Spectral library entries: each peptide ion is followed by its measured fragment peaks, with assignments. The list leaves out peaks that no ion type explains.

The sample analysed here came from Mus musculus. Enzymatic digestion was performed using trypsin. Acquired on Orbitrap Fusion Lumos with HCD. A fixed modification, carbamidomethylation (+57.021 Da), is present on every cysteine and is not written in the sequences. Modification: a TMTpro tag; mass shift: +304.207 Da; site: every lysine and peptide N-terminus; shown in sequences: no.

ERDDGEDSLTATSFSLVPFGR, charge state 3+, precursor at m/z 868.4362
120.081 16 immonium F
175.119 23 y1
410.710 39 b4 2+
459.234 34 y4-NH3
476.262 100 y4
561.256 94 b7 2+
575.331 31 y5
604.773 39 b8 2+
661.318 21 b9 2+
688.416 15 y6
702.832 38 b10-H2O 2+
711.837 33 b10 2+
738.352 15 b11-H2O 2+
747.356 24 b11 2+
775.446 58 y7
797.884 13 b12 2+
832.390 15 b13-H2O 2+
832.894 19 b13-H2O 2+ isotope
922.515 33 y8
949.443 14 b15-H2O 2+
949.945 20 b15-H2O 2+ isotope
1009.547 49 y9
1110.597 47 y10
1121.502 20 b7
1181.640 32 y11
1282.678 21 y12
1283.681 29 y12 isotope
1482.792 23 y14
1483.802 25 y14 isotope
ID confidence: 99%